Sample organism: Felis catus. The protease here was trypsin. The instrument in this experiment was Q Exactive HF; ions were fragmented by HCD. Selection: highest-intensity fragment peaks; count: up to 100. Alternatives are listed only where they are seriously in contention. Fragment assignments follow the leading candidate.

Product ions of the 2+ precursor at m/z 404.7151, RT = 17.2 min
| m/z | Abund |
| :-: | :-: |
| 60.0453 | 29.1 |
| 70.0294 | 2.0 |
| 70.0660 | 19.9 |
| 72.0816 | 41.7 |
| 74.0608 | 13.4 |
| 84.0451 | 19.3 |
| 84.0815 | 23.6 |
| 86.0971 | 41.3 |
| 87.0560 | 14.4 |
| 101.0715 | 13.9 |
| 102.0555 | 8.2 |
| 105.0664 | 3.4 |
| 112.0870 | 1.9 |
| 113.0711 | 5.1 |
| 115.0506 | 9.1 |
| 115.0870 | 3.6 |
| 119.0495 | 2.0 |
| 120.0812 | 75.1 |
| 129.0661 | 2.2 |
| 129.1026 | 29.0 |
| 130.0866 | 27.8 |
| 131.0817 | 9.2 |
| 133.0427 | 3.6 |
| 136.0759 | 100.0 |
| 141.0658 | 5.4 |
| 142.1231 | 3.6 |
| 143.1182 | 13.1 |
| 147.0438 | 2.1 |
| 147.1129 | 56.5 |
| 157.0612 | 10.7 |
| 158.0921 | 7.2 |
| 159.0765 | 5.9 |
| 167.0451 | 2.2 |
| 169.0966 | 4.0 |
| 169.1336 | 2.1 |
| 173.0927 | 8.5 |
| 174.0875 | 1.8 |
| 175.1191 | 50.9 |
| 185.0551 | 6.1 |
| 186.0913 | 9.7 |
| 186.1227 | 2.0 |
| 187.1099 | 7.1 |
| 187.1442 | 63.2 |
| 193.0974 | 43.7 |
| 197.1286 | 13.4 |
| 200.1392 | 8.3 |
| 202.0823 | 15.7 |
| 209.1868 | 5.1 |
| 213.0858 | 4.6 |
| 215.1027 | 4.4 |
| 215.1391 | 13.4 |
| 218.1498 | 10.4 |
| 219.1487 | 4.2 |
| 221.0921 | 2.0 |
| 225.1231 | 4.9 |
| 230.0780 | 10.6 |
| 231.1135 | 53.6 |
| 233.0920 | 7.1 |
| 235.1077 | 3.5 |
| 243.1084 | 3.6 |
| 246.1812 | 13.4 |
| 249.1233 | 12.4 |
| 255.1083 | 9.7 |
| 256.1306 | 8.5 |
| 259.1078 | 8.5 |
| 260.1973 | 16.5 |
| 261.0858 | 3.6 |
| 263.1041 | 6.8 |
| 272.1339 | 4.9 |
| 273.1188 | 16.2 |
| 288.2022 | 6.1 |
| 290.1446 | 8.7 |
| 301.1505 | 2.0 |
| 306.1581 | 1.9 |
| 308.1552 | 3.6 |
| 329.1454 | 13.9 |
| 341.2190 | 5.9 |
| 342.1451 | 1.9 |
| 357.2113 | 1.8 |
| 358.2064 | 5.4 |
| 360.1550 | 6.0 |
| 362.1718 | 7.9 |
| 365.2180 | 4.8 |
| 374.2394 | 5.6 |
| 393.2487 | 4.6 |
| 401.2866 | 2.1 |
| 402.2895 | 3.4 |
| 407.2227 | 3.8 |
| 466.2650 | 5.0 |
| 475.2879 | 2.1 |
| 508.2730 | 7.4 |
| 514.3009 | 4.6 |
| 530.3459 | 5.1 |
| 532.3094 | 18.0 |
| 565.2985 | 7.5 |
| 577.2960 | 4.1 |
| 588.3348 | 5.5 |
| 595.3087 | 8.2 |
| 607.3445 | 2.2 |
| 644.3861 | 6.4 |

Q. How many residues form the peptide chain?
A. Residues: 7.

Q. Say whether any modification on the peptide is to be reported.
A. No modification to report.

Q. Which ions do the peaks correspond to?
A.
mz,ion
147.1129,y1 +K
260.1973,y2 +I
374.2394,y3 +N
475.2879,y4 +T
532.3094,y5 +G
129.1026,y1-H2O
130.0866,y1-NH3
357.2113,y3-NH3
514.3009,y5-H2O
259.1078,b2-H2O
102.0555,a1
249.1233,a2
255.1083,int. GTN-H2O
273.1188,int. GTN
74.0608,imm T
84.0451,imm E-H2O
84.0815,imm K-NH3
86.0971,imm L/I
87.0560,imm N
120.0812,imm F

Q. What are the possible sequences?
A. EFGTNIK
Match confidence: 0.85
Alternatives: SNVFVDK, 0.10
Another sequence also explains some of the peaks.

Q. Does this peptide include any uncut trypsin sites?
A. None were missed.

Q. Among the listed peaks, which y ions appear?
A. y1, y2, y3, y4 and y5.

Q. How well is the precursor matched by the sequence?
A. Calculated m/z 404.7136 implies an error of +3.7 ppm.